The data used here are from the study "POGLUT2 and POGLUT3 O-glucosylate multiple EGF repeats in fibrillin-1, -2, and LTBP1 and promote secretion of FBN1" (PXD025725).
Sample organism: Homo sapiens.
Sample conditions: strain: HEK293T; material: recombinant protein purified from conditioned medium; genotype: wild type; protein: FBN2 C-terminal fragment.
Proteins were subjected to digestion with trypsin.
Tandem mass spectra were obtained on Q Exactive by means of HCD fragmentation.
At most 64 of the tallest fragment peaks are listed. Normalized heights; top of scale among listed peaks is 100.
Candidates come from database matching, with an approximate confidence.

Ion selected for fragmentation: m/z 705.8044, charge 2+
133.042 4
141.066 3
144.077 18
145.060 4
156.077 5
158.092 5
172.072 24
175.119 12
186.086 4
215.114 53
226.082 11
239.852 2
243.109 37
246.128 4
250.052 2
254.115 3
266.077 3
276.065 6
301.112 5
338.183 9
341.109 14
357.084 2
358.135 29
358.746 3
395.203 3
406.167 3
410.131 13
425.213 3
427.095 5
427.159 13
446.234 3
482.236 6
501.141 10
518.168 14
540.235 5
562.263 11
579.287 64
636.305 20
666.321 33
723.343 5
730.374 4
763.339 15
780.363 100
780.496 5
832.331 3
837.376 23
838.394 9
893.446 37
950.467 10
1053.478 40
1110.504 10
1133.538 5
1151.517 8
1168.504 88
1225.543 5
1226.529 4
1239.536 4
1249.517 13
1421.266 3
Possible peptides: {"[Carbamidomethyl]-NADC[Carbamidomethyl]INSPGSYR": 0.75, "none of these": 0.25}
Ions assigned:
m/z 133.04: C(cam) immonium
m/z 144.08: a1
m/z 145.06: GS internal
m/z 158.09: y1-NH3
m/z 172.07: b1
m/z 175.12: y1
m/z 215.11: a2
m/z 226.08: b2-NH3
m/z 243.11: b2
m/z 276.07: DC[Carbamidomethyl] internal
m/z 338.18: y2
m/z 341.11: b3-NH3
m/z 358.14: b3
m/z 425.21: y3
m/z 482.24: y4
m/z 501.14: b4-NH3
m/z 518.17: b4
m/z 562.26: y5-NH3
m/z 579.29: y5
m/z 666.32: y6
m/z 763.34: y7-NH3
m/z 780.36: y7
m/z 832.33: b7
m/z 893.45: y8
m/z 1053.48: y9
m/z 1168.50: y10
m/z 1239.54: y11